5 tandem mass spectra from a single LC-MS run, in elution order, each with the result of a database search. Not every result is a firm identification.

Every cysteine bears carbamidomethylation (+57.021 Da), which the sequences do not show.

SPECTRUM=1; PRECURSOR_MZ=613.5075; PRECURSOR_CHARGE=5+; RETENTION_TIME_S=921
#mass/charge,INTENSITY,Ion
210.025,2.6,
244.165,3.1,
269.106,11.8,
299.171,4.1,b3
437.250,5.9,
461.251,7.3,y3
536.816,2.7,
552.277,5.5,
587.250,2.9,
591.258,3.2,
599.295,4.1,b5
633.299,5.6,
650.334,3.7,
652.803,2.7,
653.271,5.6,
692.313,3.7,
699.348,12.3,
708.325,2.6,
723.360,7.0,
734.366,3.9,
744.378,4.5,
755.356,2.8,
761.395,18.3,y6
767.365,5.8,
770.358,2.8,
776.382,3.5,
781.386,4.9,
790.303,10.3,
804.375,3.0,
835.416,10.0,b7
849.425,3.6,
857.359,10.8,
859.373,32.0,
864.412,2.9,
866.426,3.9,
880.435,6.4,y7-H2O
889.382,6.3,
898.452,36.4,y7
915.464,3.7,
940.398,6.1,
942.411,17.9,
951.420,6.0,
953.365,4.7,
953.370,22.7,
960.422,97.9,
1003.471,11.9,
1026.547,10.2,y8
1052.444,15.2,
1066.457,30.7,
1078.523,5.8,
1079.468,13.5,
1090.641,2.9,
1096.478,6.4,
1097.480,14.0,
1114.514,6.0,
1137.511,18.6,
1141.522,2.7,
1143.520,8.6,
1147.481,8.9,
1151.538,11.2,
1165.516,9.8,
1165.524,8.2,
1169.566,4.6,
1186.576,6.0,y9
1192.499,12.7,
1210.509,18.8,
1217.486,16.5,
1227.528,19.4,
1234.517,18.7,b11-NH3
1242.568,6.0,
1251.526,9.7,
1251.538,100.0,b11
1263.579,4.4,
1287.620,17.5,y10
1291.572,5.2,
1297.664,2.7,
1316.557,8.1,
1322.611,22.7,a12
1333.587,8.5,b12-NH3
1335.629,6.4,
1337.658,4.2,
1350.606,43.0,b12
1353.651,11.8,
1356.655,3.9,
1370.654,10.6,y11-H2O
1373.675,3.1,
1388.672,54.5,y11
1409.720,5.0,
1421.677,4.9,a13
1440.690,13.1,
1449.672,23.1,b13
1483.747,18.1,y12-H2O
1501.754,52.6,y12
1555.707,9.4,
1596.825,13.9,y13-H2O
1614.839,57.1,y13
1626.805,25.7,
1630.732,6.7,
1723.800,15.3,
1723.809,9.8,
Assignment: NALYHVHN(+0.98)GEDVVLLTTCKHGKDWQK, probability 0.90
Formula: C135H207N39O41S | Precursor mass error: -0.7 ppm | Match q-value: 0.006 | Observed mass: 3062.501 Da | Residues the ladder does not order: N1-L3, Y4-H5, V6-H7, N8-D11, G21-D23, W24-K26

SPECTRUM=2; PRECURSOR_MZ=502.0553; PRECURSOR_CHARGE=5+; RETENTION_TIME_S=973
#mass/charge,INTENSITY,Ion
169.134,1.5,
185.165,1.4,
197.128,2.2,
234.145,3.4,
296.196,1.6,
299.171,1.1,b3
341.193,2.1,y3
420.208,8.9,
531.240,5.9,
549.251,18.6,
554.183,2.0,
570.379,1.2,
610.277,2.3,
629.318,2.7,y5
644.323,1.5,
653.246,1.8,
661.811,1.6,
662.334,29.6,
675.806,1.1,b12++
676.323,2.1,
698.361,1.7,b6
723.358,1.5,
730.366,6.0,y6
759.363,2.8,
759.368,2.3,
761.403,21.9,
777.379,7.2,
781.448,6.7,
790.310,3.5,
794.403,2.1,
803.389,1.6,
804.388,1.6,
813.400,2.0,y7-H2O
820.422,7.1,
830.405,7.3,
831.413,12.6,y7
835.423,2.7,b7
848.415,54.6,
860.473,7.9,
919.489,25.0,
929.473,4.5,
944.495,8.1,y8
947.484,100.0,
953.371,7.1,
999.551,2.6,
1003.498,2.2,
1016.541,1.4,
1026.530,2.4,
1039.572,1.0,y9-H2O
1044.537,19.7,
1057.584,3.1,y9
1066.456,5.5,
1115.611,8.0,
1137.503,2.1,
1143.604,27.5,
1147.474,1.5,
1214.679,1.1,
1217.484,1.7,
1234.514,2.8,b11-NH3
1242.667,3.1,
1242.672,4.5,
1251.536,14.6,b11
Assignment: NALYHVHN(+0.98)GEDVVLLTTCKHGK, probability 0.90
Formula: C109H172N32O34S | Precursor mass error: -1.3 ppm | Observed mass: 2505.240 Da | Residues the ladder does not order: N1-L3, Y4-V6, N8-D11, C18-K19, H20-K22

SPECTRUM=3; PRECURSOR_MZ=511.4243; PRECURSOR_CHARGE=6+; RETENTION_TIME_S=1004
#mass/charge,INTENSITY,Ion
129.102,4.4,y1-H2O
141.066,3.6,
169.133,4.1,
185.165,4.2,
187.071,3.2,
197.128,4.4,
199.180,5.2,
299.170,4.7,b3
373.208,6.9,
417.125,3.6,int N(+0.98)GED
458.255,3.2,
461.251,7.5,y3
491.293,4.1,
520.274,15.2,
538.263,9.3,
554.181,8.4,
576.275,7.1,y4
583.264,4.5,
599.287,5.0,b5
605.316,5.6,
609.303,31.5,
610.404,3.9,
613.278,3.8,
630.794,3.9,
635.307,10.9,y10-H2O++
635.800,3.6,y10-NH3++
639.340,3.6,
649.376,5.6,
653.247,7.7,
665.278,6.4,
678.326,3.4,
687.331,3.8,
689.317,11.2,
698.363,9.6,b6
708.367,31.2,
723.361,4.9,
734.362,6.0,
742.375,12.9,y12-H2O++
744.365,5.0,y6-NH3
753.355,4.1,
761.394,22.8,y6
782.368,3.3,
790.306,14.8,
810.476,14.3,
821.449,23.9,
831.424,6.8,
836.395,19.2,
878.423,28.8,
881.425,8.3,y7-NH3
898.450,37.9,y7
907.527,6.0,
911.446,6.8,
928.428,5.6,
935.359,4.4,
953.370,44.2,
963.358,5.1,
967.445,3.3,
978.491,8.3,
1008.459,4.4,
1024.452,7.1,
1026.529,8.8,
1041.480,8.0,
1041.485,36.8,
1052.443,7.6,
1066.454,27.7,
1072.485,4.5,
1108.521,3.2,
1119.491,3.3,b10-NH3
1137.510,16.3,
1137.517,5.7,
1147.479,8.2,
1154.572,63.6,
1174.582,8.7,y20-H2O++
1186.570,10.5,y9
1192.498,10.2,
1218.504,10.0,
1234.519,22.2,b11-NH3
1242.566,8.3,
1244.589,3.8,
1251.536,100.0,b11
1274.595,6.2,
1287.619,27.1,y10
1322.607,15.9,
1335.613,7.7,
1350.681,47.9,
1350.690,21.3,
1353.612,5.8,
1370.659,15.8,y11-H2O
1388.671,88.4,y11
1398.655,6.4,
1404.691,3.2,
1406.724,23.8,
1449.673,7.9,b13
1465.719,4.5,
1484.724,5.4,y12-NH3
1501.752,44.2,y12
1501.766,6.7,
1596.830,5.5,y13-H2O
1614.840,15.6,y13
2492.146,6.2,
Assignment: NALYHVHN(+0.98)GEDVVLLTTCKHGKDWQK, probability 0.90
Formula: C135H207N39O41S | Precursor mass error: -0.4 ppm | Observed mass: 3062.502 Da | Residues the ladder does not order: N1-L3, Y4-H5, H7-D11, C18-K19, G21-K22, W24-K26

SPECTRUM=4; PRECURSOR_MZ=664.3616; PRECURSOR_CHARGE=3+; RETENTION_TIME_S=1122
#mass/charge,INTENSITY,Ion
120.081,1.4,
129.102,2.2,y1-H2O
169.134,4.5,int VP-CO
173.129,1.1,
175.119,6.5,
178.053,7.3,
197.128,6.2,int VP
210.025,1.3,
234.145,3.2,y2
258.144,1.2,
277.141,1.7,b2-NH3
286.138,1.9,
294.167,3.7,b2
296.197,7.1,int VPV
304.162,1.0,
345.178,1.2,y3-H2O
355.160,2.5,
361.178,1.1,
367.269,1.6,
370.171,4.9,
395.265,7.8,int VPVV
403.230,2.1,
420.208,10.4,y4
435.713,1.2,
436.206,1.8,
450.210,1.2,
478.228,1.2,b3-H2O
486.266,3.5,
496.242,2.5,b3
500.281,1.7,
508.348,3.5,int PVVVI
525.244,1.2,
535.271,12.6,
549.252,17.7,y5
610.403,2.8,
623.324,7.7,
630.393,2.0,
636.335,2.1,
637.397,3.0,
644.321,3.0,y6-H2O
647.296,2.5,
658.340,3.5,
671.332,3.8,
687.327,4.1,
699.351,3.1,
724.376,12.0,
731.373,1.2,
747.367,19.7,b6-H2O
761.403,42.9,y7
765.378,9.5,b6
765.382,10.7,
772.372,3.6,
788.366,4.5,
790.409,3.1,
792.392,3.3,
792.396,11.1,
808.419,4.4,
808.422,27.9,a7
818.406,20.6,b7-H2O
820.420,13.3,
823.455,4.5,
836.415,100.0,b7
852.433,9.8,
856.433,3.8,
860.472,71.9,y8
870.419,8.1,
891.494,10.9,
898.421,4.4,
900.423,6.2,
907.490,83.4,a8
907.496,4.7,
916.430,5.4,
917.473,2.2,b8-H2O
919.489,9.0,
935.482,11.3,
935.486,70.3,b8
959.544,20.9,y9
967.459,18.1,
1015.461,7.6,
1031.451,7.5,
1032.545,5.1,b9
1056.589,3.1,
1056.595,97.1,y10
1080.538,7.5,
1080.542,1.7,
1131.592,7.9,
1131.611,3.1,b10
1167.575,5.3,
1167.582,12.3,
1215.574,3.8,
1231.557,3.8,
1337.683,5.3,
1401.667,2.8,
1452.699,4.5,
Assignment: HRW(+15.99)PATAVPVVVIEGESK, probability 0.75
Observed mass: 1990.063 Da

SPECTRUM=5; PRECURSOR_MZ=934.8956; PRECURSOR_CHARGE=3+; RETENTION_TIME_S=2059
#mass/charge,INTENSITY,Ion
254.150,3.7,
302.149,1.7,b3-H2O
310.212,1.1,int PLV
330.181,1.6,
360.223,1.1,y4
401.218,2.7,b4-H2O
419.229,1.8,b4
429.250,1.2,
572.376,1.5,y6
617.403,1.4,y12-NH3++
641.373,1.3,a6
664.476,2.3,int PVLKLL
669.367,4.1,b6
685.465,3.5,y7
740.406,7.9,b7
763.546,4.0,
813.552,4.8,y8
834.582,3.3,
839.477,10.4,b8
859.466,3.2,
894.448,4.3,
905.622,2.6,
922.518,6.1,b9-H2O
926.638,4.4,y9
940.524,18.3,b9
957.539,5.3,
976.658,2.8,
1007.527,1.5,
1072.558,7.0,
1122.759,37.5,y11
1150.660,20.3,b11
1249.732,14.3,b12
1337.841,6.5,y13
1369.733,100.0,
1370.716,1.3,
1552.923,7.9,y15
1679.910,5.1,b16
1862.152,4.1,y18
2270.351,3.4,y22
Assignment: FTAVIHAVTPLVSQSQPVLKLLVAAAK as its M+1 isotope, probability 0.99
Formula: C131H221N33O34 | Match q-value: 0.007 | Observed mass: 2801.665 Da (M+1 peak) | Residues the ladder does not order: F1-V4, P10-L11, S13-Q14, S15-Q16, P17-V18, L22-V23, A24-K27

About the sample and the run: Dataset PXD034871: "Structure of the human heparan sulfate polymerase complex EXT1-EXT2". Sampled organism(s): Homo sapiens. Quality control of a purified recombinant human EXT1-EXT2 heparan sulfate polymerase complex, secreted from FreeStyle 293-F cells, before cryo-EM structure determination. A single proteomic run of the purified protein was made to confirm its composition. Sample details: strain: FreeStyle 293-F; material: purified recombinant protein complex (EXT1-EXT2); genotype: co-expression of N-terminally truncated EXT1 and EXT2 (His-tagged, secreted); extract: in-gel trypsin digest. The digesting enzyme was trypsin. Spectra were acquired on Q Exactive.